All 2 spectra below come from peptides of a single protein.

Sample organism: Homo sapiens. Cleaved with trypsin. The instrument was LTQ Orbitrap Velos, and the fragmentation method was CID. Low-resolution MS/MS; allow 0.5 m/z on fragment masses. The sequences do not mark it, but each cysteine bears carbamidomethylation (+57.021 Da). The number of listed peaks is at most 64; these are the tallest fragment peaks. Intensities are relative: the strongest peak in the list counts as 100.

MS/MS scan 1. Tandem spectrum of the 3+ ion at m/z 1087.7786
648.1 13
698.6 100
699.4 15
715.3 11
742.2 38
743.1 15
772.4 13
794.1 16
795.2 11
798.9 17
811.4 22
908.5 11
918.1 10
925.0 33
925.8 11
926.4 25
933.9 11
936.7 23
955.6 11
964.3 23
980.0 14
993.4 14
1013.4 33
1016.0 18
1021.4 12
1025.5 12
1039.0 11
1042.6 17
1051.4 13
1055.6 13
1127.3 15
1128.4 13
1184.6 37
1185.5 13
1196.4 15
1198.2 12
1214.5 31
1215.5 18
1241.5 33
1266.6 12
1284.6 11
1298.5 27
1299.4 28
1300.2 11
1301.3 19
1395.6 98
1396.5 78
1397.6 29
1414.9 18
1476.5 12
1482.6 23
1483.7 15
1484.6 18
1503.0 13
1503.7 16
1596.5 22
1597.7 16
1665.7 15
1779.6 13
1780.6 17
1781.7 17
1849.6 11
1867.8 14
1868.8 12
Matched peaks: 648.1 -> y5 | 811.4 -> y6 | 926.4 -> y7 | 1013.4 -> y8 | 1127.3 -> y10 | 1184.6 -> y11 | 1241.5 -> y12 | 1298.5 -> y13 | 1395.6 -> y14 | 698.6 -> y14²⁺ | 1482.6 -> y15 | 742.2 -> y15²⁺ | 1596.5 -> y16 | 798.9 -> y16²⁺ | 964.3 -> b9 | 1051.4 -> b10 | 1214.5 -> b11 | 1665.7 -> b15 | 1779.6 -> b16 | 933.9 -> b17²⁺ | 1196.4 -> b11-H2O | 1484.6 -> b14-H2O | 925.0 -> b17-H2O²⁺ | 1128.4 -> y10 iso1 | 1185.5 -> y11 iso1 | 1215.5 -> b11 iso1 | 1396.5 -> y14 iso1 | 1483.7 -> y15 iso1 | 1597.7 -> y16 iso1 | 1780.6 -> b16 iso1
Possible peptides:
1. GYNHGQGSYSYSNSYNSPGGGGGSDYNYESK(+8.01) 99%

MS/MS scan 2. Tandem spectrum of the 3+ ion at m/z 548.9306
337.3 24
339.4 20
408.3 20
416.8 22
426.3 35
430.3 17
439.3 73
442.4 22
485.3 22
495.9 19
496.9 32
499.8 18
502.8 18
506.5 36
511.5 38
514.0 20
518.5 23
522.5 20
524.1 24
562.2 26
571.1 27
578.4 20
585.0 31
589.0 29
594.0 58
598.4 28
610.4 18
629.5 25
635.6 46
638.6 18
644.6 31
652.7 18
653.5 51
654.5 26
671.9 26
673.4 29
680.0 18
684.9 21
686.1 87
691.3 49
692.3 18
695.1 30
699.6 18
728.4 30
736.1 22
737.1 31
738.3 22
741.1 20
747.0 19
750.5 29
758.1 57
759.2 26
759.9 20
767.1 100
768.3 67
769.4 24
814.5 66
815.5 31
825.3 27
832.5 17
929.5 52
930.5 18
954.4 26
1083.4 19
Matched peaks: 339.4 -> y3 | 426.3 -> y4 | 562.2 -> y5 | 439.3 -> y8²⁺ | 496.9 -> y9²⁺ | 524.1 -> b4 | 768.3 -> b6 | 825.3 -> b7 | 954.4 -> b8 | 1083.4 -> b9 | 610.4 -> b10²⁺ | 408.3 -> y4-H2O | 673.4 -> y6-H2O | 653.5 -> b5 or b11²⁺ | 691.3 -> y6 or y12²⁺ | 769.4 -> b6 iso1
Possible peptides:
1. R(+10.01)PMEEDGEEK(+8.01)SPSK(+8.01) 99%

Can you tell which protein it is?
Interleukin enhancer-binding factor 3 (ILF3, Q12906).

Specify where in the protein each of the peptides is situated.
RPMEEDGEEKSPSK (372-385), GYNHGQGSYSYSNSYNSPGGGGGSDYNYESK (776-806).

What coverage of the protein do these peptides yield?
The covered part amounts to 45 of 894 residues (5%).